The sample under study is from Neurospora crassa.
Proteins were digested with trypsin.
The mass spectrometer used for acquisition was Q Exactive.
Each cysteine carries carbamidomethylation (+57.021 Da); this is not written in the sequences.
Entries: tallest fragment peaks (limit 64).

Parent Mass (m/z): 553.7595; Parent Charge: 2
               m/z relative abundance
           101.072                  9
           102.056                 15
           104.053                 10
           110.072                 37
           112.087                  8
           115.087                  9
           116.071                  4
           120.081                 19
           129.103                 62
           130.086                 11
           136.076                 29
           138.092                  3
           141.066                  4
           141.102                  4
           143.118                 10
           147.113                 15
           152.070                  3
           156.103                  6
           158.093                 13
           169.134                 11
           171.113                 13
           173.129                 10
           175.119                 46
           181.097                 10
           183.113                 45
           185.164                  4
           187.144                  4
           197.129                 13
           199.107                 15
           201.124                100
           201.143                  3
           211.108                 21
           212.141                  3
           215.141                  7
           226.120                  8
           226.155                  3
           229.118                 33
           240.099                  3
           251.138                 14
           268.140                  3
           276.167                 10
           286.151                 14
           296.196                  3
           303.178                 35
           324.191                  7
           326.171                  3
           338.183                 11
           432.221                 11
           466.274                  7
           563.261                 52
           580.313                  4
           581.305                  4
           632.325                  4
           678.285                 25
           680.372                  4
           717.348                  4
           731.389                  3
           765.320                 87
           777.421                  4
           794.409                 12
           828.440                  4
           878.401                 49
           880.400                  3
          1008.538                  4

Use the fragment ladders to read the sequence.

The precursor has m/z 553.7595 and charge 2+, which gives a neutral mass of 1105.504 Da.

y fragments, read from the C-terminus, starting with one water and one proton (19.018):
y1 175.119: +156.101 = R
y2 303.178: +128.059 = Q
y3 432.221: +129.043 = E
y4 563.261: +131.040 = M
y5 678.285: +115.024 = D
y6 765.320: +87.035 = S
y7 878.401: +113.081 = L/I
End of the y ladder to MH+: 228.11 = tentatively D + L/I, or E + V, or M + P, order unknown

These singly charged ions give only part of the sequence: [gap 228.11]LSDMEQR. Read L as L or I.

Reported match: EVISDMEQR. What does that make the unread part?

EV weighs 228.111, for the gap of 228.11.
Its calculated mass is 1105.507 Da, and the precursor gives 1105.504.

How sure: 99%
Assignments:
mz,ion
101.07,imm. Q
102.06,a1
104.05,imm. M
112.09,imm. R-NH3
158.09,y1-NH3
175.12,y1
201.12,a2
211.11,b2-H2O
229.12,b2
286.15,y2-NH3
303.18,y2
324.19,b3-H2O
432.22,y3
563.26,y4
678.29,y5
765.32,y6
878.40,y7